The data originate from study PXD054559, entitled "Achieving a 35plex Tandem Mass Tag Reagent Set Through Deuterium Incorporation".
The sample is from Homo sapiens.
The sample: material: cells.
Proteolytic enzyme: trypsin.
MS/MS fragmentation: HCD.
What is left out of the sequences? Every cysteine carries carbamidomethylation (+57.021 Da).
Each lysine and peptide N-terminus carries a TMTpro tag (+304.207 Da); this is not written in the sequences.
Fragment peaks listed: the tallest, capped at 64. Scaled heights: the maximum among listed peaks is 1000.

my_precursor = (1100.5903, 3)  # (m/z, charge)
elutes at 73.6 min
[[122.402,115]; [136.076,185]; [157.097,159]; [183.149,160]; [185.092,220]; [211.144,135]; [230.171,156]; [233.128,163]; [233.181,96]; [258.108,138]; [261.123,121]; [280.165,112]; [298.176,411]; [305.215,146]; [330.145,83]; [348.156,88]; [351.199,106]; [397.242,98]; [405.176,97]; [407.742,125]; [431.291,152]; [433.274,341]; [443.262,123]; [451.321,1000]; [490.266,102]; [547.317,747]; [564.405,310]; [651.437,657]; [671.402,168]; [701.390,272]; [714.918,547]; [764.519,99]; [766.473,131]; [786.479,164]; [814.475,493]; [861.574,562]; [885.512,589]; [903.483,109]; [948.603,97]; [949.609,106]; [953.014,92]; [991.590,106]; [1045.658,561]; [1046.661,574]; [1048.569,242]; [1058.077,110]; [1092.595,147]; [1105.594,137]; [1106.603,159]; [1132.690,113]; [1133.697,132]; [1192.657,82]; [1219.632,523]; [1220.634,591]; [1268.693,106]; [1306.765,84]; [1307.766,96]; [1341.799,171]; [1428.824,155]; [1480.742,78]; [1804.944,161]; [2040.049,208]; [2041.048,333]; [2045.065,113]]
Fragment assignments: y1 +K (451.321) | y2 +I (564.405) | y3 +S (651.437) | y4 +L (764.519) | y5 +P (861.574) | y5 2+ (431.291) | y6 +S (948.603) | y7 +P (1045.658) | y8 +S (1132.690) | y10 +SS (1306.765) | b1 +Q (433.274) | b2 +N (547.317) | b4 +PG (701.390) | b5 +L (814.475) | b6 +A (885.512) | b7 +Y (1048.569) | b8 +G (1105.594) | b9 +N (1219.632) | a5 (786.479) | internal SP-CO (157.097) | internal PL-CO (183.149) | internal SP (185.092) | internal PL (211.144) | internal PY-CO (233.128) | internal QE (258.108) | internal PY (261.123) | internal SPL-H2O (280.165) | internal SPL (298.176) | internal PYS-H2O (330.145) | internal PYS (348.156) | internal PYSG (405.176) | Y immonium (136.076) | intact tag (305.215) | y6 M+1 (949.609) | y7 M+1 (1046.661) | b8 M+1 (1106.603) | y8 M+1 (1133.697) | b9 M+1 (1220.634) | y10 M+1 (1307.766)
Candidate sequences: {"QNPGLAYGNPYSGIQESSSPSPLSIK": 0.99}
Molecular formula: C134[13C]14H233N33[15N]4O47
Monoisotopic mass: 3298.7331 Da
Precursor error: +4.8 ppm
Bond coverage: 17 of 25
From protein: Calcium-binding and coiled-coil domain-containing protein 2 (CALCOCO2, Q13137)
Position in protein: 370-395
Taxon: Homo sapiens
Precursor neutral mass: 3298.749 Da